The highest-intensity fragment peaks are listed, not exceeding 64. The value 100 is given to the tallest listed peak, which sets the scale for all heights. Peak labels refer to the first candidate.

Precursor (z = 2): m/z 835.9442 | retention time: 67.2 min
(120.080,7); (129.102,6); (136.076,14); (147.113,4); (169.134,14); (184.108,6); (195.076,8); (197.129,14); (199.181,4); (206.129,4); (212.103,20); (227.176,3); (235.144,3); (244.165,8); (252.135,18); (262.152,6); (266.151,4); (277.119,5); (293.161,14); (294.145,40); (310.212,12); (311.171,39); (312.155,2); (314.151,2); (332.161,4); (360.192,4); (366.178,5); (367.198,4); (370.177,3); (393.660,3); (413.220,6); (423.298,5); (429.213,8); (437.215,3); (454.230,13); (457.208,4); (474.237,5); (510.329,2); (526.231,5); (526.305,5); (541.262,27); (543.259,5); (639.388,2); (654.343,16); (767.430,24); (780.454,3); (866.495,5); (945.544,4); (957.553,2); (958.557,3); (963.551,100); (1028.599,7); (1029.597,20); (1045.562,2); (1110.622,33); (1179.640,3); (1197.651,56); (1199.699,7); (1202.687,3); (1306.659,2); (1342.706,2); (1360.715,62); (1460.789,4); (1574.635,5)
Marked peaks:
ion	m/z
y1	147.113
y3	367.198
y4	454.230
y5	541.262
y6	654.343
y7	767.430
y8	866.495
y9	963.551
y10	1110.622
y11	1197.651
y12	1360.715
b2	212.103
b3	311.171
b4	474.237
y1-H2O	129.102
y9-H2O	945.544
y11-H2O	1179.640
y12-H2O	1342.706
b2-NH3	195.076
b3-H2O	293.161
b3-NH3	294.145
b4-NH3	457.208
b5-H2O	543.259
a2	184.108
internal PV-CO	169.134
internal PV	197.129
internal LL-CO	199.181
internal LL	227.176
internal PVL	310.212
internal SFP-H2O	314.151
internal SFP	332.161
internal PVY	360.192
internal PVLL	423.298
internal PVLLS	510.329
immonium F	120.080
immonium Y	136.076
Top hit: NPVYSFPVLLSSGYK, near certain
Matched intensity: 80%; Bonds covered: 12 of 14; Precursor neutral mass: 1669.874 Da

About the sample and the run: Sample conditions: organism: Treponema phagedenis; material: cell pellet. enzyme=trypsin. Measured on Q Exactive.